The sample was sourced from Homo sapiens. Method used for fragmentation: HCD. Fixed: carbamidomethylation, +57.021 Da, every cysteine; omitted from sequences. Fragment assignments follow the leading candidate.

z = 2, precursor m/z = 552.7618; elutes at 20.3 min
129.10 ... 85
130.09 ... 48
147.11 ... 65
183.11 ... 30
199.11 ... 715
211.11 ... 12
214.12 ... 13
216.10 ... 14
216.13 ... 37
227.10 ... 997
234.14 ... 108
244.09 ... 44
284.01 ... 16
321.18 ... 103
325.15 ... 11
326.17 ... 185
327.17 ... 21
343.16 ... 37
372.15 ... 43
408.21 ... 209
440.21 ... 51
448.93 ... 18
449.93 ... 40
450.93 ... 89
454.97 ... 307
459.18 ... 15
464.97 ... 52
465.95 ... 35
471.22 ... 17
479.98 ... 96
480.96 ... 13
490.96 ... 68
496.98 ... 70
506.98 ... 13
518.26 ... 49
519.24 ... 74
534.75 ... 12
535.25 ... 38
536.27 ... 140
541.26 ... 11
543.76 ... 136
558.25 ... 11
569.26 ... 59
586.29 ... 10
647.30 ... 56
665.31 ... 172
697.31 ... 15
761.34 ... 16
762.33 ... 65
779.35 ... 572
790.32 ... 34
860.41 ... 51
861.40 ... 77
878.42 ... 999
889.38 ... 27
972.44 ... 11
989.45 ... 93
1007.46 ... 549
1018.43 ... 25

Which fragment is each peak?
- y(1)-18, 129.10
- y(1)-17, 130.09
- y(1), 147.11
- a(2), 199.11
- internal VN, 214.12
- internal QS, 216.10
- y(2)-18, 216.13
- b(2), 227.10
- y(2), 234.14
- internal NE, 244.09
- y(3), 321.18
- internal EVN-18, 325.15
- b(3), 326.17
- internal EVN, 343.16
- internal NEQ, 372.15
- y(4), 408.21
- b(4), 440.21
- internal NEQS, 459.18
- internal VNEQ, 471.22
- y(5)-18, 518.26
- y(5)-17, 519.24
- y(5), 536.27
- p-18^2, 543.76
- b(5), 569.26
- y(6)-18, 647.30
- y(6), 665.31
- b(6), 697.31
- y(7)-18, 761.34
- y(7)-17, 762.33
- y(7), 779.35
- y(8)-18, 860.41
- y(8)-17, 861.40
- y(8), 878.42
- y(9)-18, 989.45
- y(9), 1007.46

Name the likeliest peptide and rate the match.
#1 PEVNEQSSSK [99%]

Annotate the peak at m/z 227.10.
m/z 227.10 = b(2); the first 2 residues (PE), charge 1+.